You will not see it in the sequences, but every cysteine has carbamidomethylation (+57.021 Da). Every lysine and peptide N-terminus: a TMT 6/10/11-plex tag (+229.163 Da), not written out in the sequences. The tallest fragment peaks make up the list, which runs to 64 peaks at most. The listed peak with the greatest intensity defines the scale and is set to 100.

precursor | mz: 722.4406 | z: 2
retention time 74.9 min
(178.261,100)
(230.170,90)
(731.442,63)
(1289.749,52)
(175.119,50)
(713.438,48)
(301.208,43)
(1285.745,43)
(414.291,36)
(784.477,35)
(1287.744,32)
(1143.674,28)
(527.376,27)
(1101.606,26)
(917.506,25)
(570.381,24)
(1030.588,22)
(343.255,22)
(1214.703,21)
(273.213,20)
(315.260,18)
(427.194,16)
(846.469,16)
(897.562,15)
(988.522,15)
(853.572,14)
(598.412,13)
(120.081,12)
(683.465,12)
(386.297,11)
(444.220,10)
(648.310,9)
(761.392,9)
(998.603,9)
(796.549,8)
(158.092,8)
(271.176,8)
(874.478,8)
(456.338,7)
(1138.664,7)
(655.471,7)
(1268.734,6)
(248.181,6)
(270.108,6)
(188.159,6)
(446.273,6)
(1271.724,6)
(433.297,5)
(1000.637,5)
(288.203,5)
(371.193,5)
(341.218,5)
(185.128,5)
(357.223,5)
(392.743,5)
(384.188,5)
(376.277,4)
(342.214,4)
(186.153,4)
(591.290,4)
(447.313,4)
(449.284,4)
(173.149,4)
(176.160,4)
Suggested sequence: ALLAN[Deamidated]ALTSALR
Conf.: 0.99
Mods: deamidation on N5 | Error: +0.5 ppm | Explained intensity: 53% | Cleavages seen: 10 of 11 | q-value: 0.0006 | Neutral mass: 1442.867 Da | Order not shown by the fragments: S9-A10
Fragment matches:
  158.092 y1-NH3
  175.119 y1
  185.128 internal LA
  230.170 tag ion
  271.176 y2-NH3
  273.213 a1
  288.203 y2
  301.208 b1
  342.214 y3-NH3
  357.223 y7-H2O 2+
  371.193 internal LAN[Deamidated]A
  386.297 a2
  414.291 b2
  446.273 y4
  527.376 b3
  598.412 b4
  713.438 b5
  731.442 y7
  784.477 b6
  846.469 y8
  897.562 b7
  917.506 y9
  998.603 b8
  1030.588 y10
  1138.664 b10-H2O
  1143.674 y11

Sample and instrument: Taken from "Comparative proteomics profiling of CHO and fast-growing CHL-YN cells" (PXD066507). The sample was prepared from Cricetulus griseus. The peptides result from digestion with trypsin. Fragmentation: HCD; instrument: Orbitrap Fusion Lumos.